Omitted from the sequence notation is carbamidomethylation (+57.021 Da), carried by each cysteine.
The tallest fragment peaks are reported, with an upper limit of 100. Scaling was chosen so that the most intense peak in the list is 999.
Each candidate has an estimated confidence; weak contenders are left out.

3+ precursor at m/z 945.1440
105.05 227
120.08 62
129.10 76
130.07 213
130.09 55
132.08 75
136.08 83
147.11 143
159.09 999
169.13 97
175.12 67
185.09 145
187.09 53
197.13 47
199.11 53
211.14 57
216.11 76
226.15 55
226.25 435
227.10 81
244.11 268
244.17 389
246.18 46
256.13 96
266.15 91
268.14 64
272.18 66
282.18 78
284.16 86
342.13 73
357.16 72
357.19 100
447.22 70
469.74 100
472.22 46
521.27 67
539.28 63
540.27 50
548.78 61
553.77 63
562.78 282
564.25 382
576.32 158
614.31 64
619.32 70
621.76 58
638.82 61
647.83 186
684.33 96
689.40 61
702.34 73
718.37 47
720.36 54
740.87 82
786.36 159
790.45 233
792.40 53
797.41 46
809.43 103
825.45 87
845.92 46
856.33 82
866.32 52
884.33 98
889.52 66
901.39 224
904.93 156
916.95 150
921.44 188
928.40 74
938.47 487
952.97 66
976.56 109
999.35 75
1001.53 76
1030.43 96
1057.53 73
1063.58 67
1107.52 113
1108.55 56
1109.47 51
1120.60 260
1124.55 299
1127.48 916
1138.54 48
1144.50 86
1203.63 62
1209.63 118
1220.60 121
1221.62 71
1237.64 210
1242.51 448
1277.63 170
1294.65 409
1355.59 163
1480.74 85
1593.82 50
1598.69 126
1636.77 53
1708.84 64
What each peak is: 147.11: y1; 246.18: y2; 576.32: y5; 689.40: y6; 790.45: y7; 889.52: y8; 976.56: y9; 1063.58: y10; 1120.60: y11; 1203.63: y12; 1636.77: y16; 916.95: y18 2+; 1057.53: y21 2+; 720.36: b7; 1001.53: b10; 129.10: y1-H2O; 130.09: y1-NH3; 185.09: b2-H2O; 256.13: b3-H2O; 539.28: b6-H2O; 702.34: b7-H2O; 136.08: Y immonium
Top candidate: TTAPSVYPLAPVCGDTT(-h2o)GSSVTLGCLVK
Confidence: 0.25
Also possible: TTAPSVYPLAPVCGDT(-h2o)TGSSVTLGCLVK (0.05); TTAPSVYPLAPVCGD(-h2o)TTGSSVTLGCLVK (0.05)
Localization is not certain.
Precursor neutral mass: 2832.410 Da

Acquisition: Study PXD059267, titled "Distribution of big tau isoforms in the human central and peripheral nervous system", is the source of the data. Source organism: Homo sapiens. Peptides were produced with trypsin as the protease. Instrument = Orbitrap Exploris 480; fragmentation = HCD.